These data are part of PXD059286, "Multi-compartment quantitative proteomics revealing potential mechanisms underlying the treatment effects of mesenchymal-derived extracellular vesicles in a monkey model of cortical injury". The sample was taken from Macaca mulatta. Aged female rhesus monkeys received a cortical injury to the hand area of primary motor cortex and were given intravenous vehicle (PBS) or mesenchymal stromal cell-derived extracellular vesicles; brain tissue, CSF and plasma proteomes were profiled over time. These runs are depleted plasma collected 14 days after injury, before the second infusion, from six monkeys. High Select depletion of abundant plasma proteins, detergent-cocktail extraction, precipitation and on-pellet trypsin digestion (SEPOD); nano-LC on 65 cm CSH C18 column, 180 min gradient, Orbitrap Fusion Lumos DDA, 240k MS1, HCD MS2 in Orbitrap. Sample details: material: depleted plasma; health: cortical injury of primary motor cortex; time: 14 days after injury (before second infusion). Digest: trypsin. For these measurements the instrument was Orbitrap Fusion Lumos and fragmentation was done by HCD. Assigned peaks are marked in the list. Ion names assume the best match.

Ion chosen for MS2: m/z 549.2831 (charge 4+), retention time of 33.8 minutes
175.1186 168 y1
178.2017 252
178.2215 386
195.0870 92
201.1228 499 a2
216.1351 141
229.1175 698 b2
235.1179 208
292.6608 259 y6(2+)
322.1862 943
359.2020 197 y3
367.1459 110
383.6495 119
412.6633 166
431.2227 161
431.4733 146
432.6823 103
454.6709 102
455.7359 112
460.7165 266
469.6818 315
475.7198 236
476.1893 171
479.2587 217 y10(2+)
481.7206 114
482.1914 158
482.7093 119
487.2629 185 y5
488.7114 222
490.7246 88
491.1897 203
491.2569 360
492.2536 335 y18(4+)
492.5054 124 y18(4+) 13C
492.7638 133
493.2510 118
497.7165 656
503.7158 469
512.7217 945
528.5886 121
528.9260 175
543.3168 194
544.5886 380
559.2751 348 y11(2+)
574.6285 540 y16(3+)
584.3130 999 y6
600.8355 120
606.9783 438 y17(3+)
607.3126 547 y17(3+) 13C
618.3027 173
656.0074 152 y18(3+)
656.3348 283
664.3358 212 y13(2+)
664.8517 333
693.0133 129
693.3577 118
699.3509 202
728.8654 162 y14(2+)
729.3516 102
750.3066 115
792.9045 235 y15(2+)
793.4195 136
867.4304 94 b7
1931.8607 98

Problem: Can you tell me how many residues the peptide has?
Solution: 20 residues in total.

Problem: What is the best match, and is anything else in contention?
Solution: VEFPHKEPLC[Carbamidomethyl]SASKPGAPSR
Confidence: 0.99